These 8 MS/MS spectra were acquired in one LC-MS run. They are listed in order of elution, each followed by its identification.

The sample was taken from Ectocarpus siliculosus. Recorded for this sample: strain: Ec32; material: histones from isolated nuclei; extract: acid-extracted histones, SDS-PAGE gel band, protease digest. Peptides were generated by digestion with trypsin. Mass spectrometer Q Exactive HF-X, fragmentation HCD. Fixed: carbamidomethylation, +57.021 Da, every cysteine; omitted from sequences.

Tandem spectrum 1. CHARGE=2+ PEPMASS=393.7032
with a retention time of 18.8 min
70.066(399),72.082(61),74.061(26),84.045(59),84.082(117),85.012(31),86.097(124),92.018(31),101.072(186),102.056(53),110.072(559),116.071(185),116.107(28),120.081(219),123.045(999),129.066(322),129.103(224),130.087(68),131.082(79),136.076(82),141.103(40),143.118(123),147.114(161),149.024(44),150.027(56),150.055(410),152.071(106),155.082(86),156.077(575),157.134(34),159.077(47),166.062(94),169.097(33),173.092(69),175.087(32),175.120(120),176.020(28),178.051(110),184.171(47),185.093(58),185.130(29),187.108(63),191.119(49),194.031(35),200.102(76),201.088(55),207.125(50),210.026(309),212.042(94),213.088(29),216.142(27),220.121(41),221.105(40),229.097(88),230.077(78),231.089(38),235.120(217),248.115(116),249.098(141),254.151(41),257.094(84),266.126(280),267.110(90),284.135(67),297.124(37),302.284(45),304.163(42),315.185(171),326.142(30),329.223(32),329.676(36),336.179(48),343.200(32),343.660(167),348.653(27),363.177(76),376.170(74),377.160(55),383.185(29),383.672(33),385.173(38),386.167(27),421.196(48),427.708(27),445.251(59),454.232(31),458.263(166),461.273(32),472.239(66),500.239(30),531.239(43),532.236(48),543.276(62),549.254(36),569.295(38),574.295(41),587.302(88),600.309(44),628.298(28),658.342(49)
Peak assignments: 70.07 P immonium, 84.05 E-H2O immonium, 101.07 a2, 102.06 E immonium, 116.07 y1, 129.07 b2, 169.10 y2-H2O, 187.11 y2, 200.10 b3, 329.22 y3, 329.68 y6 2+, 458.26 y4, 569.30 y5-H2O, 587.30 y5, 600.31 b6, 658.34 y6
Likeliest peptide: AGAEEK[Methyl]AP [confident, 99%]

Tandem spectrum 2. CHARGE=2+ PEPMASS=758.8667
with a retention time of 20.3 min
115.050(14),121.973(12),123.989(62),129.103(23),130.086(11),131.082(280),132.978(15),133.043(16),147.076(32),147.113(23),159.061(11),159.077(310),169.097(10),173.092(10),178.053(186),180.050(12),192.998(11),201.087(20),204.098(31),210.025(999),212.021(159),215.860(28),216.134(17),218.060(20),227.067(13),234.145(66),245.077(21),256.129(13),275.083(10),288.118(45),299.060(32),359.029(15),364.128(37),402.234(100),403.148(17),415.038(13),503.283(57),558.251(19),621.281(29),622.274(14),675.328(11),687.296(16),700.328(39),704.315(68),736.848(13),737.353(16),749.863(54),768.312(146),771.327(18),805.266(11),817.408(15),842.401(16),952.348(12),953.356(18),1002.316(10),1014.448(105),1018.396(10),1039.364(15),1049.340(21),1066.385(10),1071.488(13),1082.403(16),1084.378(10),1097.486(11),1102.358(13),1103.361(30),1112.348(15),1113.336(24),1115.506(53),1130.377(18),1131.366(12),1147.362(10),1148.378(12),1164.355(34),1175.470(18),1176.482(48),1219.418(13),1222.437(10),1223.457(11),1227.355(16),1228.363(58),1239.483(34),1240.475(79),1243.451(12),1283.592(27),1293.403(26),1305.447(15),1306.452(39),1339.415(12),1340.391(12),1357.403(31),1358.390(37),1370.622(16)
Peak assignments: 129.10 y1-H2O, 130.09 y1-NH3, 147.11 y1, 216.13 y2-H2O, 234.15 y2, 402.23 y4, 503.28 y5, 558.25 b11 2+, 675.33 y7, 700.33 b6, 749.86 precursor-H2O 2+, 817.41 y9, 842.40 b8, 1014.45 b10, 1097.49 b11-H2O, 1115.51 b11, 1283.59 b13, 1370.62 b14
Likeliest peptide: VAREEDAAGDTPASK [probable, 90%]

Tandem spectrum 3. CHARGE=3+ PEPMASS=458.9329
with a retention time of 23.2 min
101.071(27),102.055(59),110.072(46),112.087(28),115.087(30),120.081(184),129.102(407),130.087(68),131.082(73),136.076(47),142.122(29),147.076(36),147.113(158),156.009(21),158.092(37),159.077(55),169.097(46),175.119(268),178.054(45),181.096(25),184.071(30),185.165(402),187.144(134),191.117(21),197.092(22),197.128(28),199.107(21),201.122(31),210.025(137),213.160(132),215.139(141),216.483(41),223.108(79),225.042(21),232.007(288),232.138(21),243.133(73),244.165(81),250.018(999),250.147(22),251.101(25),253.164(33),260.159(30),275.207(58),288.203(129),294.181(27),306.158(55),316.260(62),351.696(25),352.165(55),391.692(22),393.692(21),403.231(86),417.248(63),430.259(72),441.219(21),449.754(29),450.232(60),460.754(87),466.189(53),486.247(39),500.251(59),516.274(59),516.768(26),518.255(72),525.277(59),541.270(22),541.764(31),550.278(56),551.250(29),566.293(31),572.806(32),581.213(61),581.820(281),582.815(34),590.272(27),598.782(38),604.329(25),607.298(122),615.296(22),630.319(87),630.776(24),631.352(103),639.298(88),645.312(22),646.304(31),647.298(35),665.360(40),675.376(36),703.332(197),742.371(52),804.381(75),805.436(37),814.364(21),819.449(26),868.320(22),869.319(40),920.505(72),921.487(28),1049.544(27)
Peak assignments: 102.06 E immonium, 129.10 y1-H2O, 130.09 y1-NH3, 147.11 y1, 185.17 a2, 213.16 b2, 275.21 y2, 460.75 y8 2+, 516.27 y9-H2O 2+, 516.77 y9-NH3 2+, 525.28 y9 2+, 581.82 y10 2+, 604.33 y5, 631.35 y11 2+, 819.45 y7, 920.51 y8, 1049.54 y9
Likeliest peptide: LVLETSKEAEKK [confident, 99%]
Further peaks fit a co-eluting peptide: LTGQDVER (2+), giving 175.12 y1, 215.14 b2, 403.23 y3, 518.26 y4, 703.33 y6, 804.38 y7

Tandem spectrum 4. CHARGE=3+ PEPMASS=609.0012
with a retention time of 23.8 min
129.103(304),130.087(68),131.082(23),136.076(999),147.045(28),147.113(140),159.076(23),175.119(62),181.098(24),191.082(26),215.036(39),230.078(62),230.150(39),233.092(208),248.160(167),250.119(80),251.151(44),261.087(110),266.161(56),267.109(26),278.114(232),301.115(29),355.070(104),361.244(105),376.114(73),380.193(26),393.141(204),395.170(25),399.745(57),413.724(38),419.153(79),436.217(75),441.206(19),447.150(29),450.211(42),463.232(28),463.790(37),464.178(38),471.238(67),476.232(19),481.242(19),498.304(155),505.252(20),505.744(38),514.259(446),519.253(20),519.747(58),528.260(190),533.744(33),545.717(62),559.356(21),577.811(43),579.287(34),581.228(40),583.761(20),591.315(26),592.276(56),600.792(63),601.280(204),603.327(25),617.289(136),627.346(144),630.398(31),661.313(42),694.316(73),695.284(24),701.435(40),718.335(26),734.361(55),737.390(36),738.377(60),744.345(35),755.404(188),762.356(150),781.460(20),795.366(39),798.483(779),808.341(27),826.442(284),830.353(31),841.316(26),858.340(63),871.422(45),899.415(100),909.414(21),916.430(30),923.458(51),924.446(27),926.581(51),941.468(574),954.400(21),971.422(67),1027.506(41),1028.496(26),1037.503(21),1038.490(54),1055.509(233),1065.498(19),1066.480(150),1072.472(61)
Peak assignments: 175.12 y1, 399.75 y8 2+, 441.21 b8-H2O 2+, 450.21 b8 2+, 463.79 y9 2+, 505.25 b9-H2O 2+, 505.74 b9-NH3 2+, 514.26 b9 2+, 559.36 y5, 603.33 precursor-NH3 3+, 630.40 y6, 661.31 b6, 701.44 y7, 734.36 a7, 744.35 b7-H2O, 762.36 b7, 781.46 y8-NH3, 798.48 y8, 826.44 y16-NH3 2+, 871.42 a8, 899.42 b8, 926.58 y9, 1027.51 b9
Likeliest peptide: RGTMTNTHKPAATGIIR [confident, 99%]

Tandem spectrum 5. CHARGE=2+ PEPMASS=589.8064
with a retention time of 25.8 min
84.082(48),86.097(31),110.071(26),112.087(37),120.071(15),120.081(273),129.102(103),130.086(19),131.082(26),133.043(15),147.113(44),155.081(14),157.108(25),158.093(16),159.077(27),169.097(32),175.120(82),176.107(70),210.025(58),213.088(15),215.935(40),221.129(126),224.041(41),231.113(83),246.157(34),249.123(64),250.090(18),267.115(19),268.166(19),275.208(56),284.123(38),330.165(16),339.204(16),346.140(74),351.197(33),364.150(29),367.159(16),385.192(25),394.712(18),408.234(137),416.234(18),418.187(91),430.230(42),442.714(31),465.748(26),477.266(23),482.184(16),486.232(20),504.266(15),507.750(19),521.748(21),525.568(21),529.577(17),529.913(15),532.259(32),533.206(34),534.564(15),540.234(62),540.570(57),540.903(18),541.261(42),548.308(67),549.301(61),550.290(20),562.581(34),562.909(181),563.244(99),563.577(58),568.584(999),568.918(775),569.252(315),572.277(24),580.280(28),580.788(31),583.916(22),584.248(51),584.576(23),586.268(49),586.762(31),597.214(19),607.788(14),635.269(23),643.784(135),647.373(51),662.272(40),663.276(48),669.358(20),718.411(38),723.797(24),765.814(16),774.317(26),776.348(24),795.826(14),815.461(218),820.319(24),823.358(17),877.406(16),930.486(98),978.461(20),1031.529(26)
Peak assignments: 84.08 K-NH3 immonium, 120.08 F immonium, 129.10 y1-H2O, 130.09 y1-NH3, 147.11 y1, 221.13 a2, 231.11 b2-H2O, 249.12 b2, 268.17 int. PAV, 275.21 y2, 284.12 int. DPA, 339.20 int. PAVA, 346.14 b3-H2O, 351.20 y7-NH3 2+, 364.15 b3, 408.23 y8 2+, 465.75 y9 2+, 477.27 y4, 507.75 b10-H2O 2+, 541.26 int. PAVASD, 548.31 y5, 647.37 y6, 718.41 y7, 815.46 y8, 930.49 y9, 1031.53 y10
Likeliest peptide: FTDPAVASDKK [confident, 99%]

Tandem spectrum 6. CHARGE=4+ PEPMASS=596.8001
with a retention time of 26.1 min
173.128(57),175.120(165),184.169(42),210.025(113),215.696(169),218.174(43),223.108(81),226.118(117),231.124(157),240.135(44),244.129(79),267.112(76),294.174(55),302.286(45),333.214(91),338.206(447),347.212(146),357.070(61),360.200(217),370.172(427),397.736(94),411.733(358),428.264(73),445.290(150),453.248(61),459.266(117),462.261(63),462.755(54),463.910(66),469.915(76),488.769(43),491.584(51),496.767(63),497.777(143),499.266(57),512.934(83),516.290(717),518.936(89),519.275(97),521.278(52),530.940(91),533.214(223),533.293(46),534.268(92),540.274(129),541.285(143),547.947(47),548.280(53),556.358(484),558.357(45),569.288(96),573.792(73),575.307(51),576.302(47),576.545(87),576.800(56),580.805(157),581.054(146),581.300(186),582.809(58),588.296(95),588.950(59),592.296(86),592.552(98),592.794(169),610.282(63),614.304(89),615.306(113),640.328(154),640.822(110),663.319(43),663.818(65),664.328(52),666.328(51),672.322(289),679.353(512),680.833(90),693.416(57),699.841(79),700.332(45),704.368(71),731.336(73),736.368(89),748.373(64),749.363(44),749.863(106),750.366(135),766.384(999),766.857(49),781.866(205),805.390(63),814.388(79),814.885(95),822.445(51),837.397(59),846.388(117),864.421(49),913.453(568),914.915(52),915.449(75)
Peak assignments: 175.12 y1, 244.13 int. DK, 267.11 int. HE, 338.21 b6-H2O 2+, 347.21 b6 2+, 360.20 y3, 411.73 b7 2+, 428.26 b4, 453.25 b8-H2O 2+, 459.27 y4, 462.26 b8 2+, 488.77 b9-H2O 2+, 497.78 b9 2+, 499.27 y5-NH3, 516.29 y5, 521.28 y9 2+, 540.27 b14 3+, 541.29 b10 2+, 556.36 b5, 569.29 b15 3+, 580.81 precursor-CH4SO 4+, 581.05 precursor-CH4SO 4+ M+1, 581.30 precursor-CH4SO 4+ M+2, 592.30 precursor-H2O 4+, 592.55 precursor-NH3 4+, 610.28 y16 3+, 663.32 b12-H2O 2+, 663.82 b12-NH3 2+, 672.32 b12 2+, 679.35 y6, 693.42 b6, 731.34 y13 2+, 736.37 b13 2+, 748.37 y7-H2O, 749.36 y7-NH3, 749.86 y14-CH4SO 2+, 750.37 y14-CH4SO 2+ M+1, 766.38 y7, 781.87 y14 2+, 814.39 y15-CH4SO 2+, 814.89 y15-CH4SO 2+ M+1, 846.39 y15 2+, 913.45 y8, 914.92 y16 2+
Likeliest peptide: RLTGKHETASM[Oxidation]DKFSYGVANR [confident, 99%]

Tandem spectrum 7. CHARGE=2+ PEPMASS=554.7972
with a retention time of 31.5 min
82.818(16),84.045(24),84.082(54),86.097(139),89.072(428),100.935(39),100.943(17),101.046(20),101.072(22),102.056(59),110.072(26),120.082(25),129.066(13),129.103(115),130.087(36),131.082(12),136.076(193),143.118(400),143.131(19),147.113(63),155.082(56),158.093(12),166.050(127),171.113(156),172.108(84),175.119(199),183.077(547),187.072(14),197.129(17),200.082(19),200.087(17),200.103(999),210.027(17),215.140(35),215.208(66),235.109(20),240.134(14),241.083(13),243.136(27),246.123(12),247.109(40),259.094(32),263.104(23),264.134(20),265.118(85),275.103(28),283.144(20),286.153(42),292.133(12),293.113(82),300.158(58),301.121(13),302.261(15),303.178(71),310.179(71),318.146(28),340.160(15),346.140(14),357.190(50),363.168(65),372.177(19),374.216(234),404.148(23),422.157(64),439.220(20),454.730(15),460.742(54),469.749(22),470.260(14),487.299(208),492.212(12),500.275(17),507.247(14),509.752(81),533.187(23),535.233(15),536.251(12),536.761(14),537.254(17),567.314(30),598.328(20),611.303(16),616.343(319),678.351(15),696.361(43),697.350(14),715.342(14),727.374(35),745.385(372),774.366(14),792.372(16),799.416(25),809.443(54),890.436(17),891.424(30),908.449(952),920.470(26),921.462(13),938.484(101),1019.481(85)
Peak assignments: 84.05 E-H2O immonium, 84.08 K-NH3 immonium, 86.10 L/I immonium, 102.06 E immonium, 129.10 y1-H2O, 130.09 y1-NH3, 136.08 Y immonium, 143.12 a2, 147.11 y1, 171.11 b2, 300.16 b3, 310.18 y2, 439.22 y3, 460.74 y7-H2O 2+, 469.75 y7 2+, 567.31 y4, 678.35 y5-H2O, 696.36 y5, 799.42 b7, 809.44 y6, 920.47 y7-H2O, 921.46 y7-NH3, 938.48 y7
Likeliest peptide: GIELEKEYK [confident, 99%]

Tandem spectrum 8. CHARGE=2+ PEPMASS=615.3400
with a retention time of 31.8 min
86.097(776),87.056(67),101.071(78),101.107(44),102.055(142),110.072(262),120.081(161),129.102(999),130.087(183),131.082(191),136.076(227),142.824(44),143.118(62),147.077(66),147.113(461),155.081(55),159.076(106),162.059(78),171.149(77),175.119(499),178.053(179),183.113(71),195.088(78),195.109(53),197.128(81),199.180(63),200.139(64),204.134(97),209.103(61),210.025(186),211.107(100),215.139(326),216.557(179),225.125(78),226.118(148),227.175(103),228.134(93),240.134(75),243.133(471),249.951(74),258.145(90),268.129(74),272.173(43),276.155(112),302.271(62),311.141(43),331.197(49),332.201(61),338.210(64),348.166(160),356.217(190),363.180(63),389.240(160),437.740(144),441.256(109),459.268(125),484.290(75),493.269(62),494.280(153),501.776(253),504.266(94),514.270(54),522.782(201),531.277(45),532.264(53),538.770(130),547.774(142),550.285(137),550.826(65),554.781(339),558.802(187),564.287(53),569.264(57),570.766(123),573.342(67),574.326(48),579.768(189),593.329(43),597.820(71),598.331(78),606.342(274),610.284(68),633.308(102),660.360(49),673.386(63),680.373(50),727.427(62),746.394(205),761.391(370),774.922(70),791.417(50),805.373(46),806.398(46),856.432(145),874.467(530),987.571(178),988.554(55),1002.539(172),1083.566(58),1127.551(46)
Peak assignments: 86.10 L/I immonium, 87.06 N immonium, 101.07 Q immonium, 101.11 K immonium, 102.06 E immonium, 129.10 y1-H2O, 130.09 y1-NH3, 147.11 y1, 200.14 a2, 211.11 b2-NH3, 228.13 b2, 258.15 y2-H2O, 276.16 y2, 389.24 y3, 484.29 b4, 501.78 y8 2+, 504.27 y4, 550.29 y9-NH3 2+, 558.80 y9 2+, 633.31 y5, 746.39 y6, 1002.54 y8, 1083.57 b9
Likeliest peptide: INKQLEDLEK [confident, 99%]